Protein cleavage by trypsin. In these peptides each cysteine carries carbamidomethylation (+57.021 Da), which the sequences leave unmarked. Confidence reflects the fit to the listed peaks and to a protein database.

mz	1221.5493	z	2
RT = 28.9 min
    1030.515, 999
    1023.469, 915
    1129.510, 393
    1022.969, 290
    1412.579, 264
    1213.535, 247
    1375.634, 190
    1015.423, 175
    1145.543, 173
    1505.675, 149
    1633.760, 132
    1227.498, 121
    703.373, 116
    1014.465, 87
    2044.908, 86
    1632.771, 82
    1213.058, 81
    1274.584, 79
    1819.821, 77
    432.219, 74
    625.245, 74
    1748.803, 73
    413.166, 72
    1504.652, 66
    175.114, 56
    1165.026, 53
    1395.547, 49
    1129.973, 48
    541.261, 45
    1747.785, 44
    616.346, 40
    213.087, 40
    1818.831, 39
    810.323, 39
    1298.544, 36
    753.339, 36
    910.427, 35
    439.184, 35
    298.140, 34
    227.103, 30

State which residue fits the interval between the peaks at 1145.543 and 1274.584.
Measured gap 129.041 versus residue mass 129.043: a match to glutamate (E).

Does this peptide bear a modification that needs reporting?
No, none to report.

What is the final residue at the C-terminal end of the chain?
R, arginine.

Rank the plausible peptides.
NAPDPEADKETEDPTESAIQER (confidence 99%)

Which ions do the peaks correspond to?
432.219 (y3), 616.346 (y5), 703.373 (y6), 1030.515 (y9), 1145.543 (y10), 1274.584 (y11), 1375.634 (y12), 1632.771 (y14), 1747.785 (y15), 1818.831 (y16), 2044.908 (y18), 1022.969 (y18^2), 810.323 (b8), 1412.579 (b13), 1014.465 (y18-17^2), 1395.547 (b13-17), 213.087 (internal-PD), 227.103 (internal-PE), 298.140 (internal-PEA), 413.166 (internal-DPEA), 439.184 (internal-PDPE), 541.261 (internal-PEADK), 625.245 (internal-PDPEAD), 1748.803 (y15 M+1), 1819.821 (y16 M+1)

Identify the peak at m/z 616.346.
The ion observed at m/z 616.346 is y5. It represents the last 5 residues (AIQER), charge 1+.